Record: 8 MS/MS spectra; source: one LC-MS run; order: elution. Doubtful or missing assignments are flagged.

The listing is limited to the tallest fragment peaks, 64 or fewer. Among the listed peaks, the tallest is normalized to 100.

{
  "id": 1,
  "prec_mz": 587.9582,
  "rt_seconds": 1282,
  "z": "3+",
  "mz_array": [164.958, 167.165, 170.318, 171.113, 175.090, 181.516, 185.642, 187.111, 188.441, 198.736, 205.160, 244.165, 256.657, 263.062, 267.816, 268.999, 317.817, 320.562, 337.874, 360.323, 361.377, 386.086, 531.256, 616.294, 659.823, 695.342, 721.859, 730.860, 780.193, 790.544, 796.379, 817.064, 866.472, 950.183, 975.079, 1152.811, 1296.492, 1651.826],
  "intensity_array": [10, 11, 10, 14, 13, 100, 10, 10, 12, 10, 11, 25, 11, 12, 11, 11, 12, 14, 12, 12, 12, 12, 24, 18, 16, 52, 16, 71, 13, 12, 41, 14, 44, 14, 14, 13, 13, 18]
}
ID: GLMAADEAHPPQTAQPK (90%)
Modifications: none
Calculated monoisotopic mass: 1760.8516 Da
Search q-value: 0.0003
Interpreted peaks:
  171.113 b2
  244.165 y2
  531.256 y15^3
  659.823 y12^2
  695.342 y13^2
  721.859 y14-18^2
  730.860 y14^2
  796.379 y15^2
  866.472 y8

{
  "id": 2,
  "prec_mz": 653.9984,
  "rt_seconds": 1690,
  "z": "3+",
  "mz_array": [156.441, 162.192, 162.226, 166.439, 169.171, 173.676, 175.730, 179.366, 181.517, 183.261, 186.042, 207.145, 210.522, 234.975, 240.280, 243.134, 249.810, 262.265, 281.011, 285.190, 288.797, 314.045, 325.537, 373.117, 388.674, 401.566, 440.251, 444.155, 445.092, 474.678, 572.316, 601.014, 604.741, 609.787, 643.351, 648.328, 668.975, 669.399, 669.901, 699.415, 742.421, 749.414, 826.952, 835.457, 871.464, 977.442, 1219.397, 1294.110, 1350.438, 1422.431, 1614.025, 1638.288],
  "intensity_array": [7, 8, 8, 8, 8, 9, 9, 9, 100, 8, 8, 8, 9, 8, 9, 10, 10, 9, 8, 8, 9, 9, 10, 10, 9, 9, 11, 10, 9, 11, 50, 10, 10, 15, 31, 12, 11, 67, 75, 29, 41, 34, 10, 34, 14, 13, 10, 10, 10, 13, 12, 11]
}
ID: EAVKEC[Carbamidomethyl]TSALEVAPNSVR (60%)
Interpreted peaks:
  572.316 y5
  609.787 b11^2
  643.351 y6
  648.328 prec-17^3
  742.421 y7
  871.464 y8

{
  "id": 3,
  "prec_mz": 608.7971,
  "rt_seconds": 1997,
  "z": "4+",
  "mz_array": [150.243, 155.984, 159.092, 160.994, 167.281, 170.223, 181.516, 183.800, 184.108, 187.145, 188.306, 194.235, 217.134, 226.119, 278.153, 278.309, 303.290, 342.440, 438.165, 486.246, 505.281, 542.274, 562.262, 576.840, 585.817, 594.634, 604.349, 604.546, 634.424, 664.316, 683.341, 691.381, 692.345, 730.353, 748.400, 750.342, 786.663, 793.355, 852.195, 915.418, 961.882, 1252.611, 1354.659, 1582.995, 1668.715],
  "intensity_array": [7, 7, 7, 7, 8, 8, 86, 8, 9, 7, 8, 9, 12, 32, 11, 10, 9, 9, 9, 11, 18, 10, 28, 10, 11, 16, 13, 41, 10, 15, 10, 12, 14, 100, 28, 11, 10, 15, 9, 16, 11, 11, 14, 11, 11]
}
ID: DKPFGFHARPETADDGSVNLMK (90%)
Modifications: none
Calculated monoisotopic mass: 2431.1590 Da
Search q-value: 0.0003
Interpreted peaks:
  226.119 b2-18
  278.153 y2
  505.281 y4
  562.262 b15^3
  604.349 y5
  604.546 prec-17^4
  683.341 b12-18^2
  691.381 y6
  692.345 b6
  730.353 y20^3
  748.400 y7

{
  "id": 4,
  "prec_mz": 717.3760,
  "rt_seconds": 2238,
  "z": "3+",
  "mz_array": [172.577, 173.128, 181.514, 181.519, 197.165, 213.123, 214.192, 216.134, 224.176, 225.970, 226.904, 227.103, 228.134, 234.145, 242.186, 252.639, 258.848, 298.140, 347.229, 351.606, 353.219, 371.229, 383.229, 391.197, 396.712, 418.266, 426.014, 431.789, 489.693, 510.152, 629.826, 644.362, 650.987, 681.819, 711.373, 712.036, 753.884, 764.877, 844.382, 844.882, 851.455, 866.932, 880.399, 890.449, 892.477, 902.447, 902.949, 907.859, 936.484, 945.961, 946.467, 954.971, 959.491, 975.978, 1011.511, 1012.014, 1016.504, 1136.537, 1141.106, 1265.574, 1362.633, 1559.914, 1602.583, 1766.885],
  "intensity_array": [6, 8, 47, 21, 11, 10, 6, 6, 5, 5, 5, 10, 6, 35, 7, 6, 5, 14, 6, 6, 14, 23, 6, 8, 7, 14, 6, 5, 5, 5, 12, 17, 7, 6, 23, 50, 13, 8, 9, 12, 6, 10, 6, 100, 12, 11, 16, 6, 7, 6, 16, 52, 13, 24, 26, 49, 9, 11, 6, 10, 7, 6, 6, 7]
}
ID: KIEPYIQRDDFTPEAISK (90%)
Modifications: none
Calculated monoisotopic mass: 2149.1055 Da
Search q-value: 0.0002
Interpreted peaks:
  214.192 a2
  216.134 y2-18
  224.176 b2-18
  227.103 EP internal
  234.145 y2
  242.186 b2
  298.140 PEA internal
  347.229 y3
  353.219 b3-18
  371.229 b3
  418.266 y4
  629.826 b10^2
  644.362 y6
  711.373 prec-18^3
  753.884 b12^2
  866.932 b14^2
  890.449 y15^2
  892.477 y8
  902.447 b15^2
  902.949 b15^2+i
  945.961 y16-18^2
  954.971 y16^2
  1011.511 y17^2
  1012.014 y17^2+i

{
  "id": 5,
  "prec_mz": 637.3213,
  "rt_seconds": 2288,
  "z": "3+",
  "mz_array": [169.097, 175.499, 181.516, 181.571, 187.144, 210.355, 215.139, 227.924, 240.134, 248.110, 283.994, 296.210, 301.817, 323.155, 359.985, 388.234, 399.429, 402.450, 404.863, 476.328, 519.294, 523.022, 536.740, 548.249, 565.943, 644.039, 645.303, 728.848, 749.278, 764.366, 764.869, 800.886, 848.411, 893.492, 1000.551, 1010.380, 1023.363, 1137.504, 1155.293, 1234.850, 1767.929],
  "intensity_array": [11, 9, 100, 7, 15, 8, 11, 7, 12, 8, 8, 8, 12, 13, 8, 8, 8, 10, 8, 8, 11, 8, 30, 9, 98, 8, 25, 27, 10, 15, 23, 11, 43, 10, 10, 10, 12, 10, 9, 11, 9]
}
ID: ITPAALGC[Carbamidomethyl]PAVDRDYYK (90%)
Modifications: carbamidomethylation on C8
Calculated monoisotopic mass: 1908.9404 Da
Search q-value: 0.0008
Interpreted peaks:
  187.144 a2
  215.139 b2
  565.943 y15^3
  728.848 y12^2
  764.366 y13^2
  764.869 y13^2+i
  800.886 b15^2
  848.411 y15^2

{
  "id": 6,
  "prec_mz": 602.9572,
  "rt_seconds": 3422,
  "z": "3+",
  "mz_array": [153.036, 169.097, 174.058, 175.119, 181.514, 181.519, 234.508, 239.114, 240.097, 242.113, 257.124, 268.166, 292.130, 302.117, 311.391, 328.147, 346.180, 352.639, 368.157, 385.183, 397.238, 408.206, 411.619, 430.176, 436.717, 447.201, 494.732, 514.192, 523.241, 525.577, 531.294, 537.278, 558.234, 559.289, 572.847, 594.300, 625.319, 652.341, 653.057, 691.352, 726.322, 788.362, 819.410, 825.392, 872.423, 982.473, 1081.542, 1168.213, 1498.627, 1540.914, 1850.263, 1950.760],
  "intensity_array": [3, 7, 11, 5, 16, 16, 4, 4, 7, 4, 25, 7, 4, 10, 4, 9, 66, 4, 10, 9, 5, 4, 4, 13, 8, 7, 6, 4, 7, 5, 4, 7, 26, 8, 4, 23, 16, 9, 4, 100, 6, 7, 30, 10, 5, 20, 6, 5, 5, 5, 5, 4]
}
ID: [Acetyl]-MQQQPAVYGAPGSFAGR (99%)
Modifications: acetylation on the N-terminus
Calculated monoisotopic mass: 1805.8519 Da
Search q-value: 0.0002
Interpreted peaks:
  169.097 PA internal
  174.058 b1
  175.119 y1
  242.113 PGS internal
  257.124 QQ internal
  268.166 PAV internal
  292.130 YGA internal
  302.117 b2
  346.180 y7^2
  385.183 QQQ internal
  430.176 b3
  537.278 y5
  558.234 b4
  559.289 PAVYGA internal
  594.300 y6
  625.319 y13^2
  691.352 y7
  726.322 b6
  819.410 y9
  825.392 b7
  982.473 y10
  1081.542 y11

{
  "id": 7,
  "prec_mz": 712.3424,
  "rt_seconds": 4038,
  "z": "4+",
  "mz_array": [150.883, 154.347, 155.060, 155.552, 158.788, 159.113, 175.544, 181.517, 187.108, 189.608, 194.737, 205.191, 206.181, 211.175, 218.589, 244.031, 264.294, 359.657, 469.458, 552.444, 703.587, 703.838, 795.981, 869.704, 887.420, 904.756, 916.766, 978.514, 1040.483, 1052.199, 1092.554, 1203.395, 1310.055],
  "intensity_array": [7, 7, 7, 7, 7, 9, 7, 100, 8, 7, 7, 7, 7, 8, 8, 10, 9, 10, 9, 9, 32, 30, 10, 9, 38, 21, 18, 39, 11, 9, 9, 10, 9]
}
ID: VSTGYLFHESYFWHNPGFIQNFR (60%)
Interpreted peaks:
  159.113 a2
  187.108 b2
  887.420 y21^3
  978.514 y8
  1092.554 y9

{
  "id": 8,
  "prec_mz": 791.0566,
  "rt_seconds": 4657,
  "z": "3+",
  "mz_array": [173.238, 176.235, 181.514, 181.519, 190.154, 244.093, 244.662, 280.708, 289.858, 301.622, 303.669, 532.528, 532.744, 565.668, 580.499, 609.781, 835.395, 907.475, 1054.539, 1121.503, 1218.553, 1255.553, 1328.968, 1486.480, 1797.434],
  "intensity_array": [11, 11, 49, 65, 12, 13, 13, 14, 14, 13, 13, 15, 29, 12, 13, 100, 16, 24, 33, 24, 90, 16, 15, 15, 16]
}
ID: QVVEELIGADVPGPDSFEWQR (60%)
Interpreted peaks:
  244.093 GAD internal
  532.744 y8^2
  609.781 y10^2
  1054.539 b10
  1121.503 y9
  1218.553 y10

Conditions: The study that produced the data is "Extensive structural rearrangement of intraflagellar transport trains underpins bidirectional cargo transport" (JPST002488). Source organism: Chlamydomonas reinhardtii. Sample details: strain: CC-4422 (dhc1b-3, mt+); genotype: dhc1b-3 temperature-sensitive dynein-2 heavy chain mutant; material: cilia; treatment: 34 °C for 10 hours, in situ DSSO cross-linking; medium: Tris-acetate-phosphate (TAP); extract: DSSO cross-linked peptides, size exclusion chromatography fraction; fraction: SEC C4. Digest: trypsin. Acquired on Orbitrap Eclipse.